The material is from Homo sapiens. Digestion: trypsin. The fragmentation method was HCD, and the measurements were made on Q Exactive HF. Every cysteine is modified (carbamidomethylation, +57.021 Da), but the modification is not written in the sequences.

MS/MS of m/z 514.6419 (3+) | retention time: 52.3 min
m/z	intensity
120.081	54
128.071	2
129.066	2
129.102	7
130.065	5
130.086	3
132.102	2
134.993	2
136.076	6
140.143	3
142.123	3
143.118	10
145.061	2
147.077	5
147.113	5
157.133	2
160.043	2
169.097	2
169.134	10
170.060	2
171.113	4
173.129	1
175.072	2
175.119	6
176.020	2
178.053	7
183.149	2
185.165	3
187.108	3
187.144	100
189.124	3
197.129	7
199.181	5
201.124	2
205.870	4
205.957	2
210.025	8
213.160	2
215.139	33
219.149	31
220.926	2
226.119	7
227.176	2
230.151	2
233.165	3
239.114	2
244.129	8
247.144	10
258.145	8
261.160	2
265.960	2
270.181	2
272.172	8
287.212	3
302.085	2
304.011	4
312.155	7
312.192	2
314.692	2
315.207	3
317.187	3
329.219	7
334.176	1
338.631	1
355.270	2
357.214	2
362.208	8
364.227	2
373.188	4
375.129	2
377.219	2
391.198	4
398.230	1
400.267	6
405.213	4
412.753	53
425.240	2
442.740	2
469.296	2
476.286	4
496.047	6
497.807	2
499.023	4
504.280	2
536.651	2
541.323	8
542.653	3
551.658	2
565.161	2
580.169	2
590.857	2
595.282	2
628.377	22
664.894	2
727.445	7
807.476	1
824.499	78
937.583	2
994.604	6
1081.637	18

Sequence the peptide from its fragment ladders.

The precursor at m/z 514.6419, charge 3+, has a neutral mass of 1540.904 Da.

y ions, from the C-terminus, starting at water plus a proton (19.018):
y1 175.119: +156.101 = R
y2 272.172: +97.053 = P
y3 400.267: +128.095 = K
y5 628.377: +228.110 = a gap that fits D + L/I, or E + V, or M + P (order open)
y6 727.445: +99.068 = V
y7 824.499: +97.054 = P
y8 937.583: +113.084 = L/I
y9 994.604: +57.021 = G
y10 1081.637: +87.033 = S
Last y ion to MH+: 460.27 = residues left unassigned

Beginning at a proton (1.007), read the b ions from the N-terminus:
b2 215.139: +214.132 = a gap that fits L/I + T (order open)
b3 362.208: +147.069 = F

Given the precursor mass, the b ion at 362.208 and the y ion at 1081.637 break bonds that are 99.07 apart: V

Result: <gap 214.132>FVSGLPV<gap 228.110>KPR, incomplete where a mass is shown. I and L are not distinguished.

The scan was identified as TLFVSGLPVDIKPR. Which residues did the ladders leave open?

Gap 214.132 -> TL (214.132)
Gap 228.110 -> DI (228.111)
Its calculated mass is 1540.898 Da, and the precursor gives 1540.904.

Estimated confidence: 0.99
Interpreted peaks: {"175.119": "y1", "272.172": "y2", "400.267": "y3", "628.377": "y5", "314.692": "y5++", "727.445": "y6", "364.227": "y6++", "824.499": "y7", "412.753": "y7++", "937.583": "y8", "469.296": "y8++", "994.604": "y9", "497.807": "y9++", "1081.637": "y10", "541.323": "y10++", "590.857": "y11++", "215.139": "b2", "362.208": "b3", "807.476": "y7-NH3", "197.129": "b2-H2O", "187.144": "a2", "143.118": "internal GL-CO", "145.061": "internal SG", "169.097": "internal VS-H2O", "171.113": "internal GL", "187.108": "internal VS", "219.149": "internal FV-CO", "226.119": "internal VSG-H2O", "233.165": "internal LF-CO", "244.129": "internal VSG", "247.144": "internal FV", "258.145": "internal SGL", "261.160": "internal LF", "312.155": "internal PVD", "334.176": "internal FVS", "357.214": "internal DIK", "391.198": "internal FVSG", "425.240": "internal LPVD", "120.081": "imm(F)"}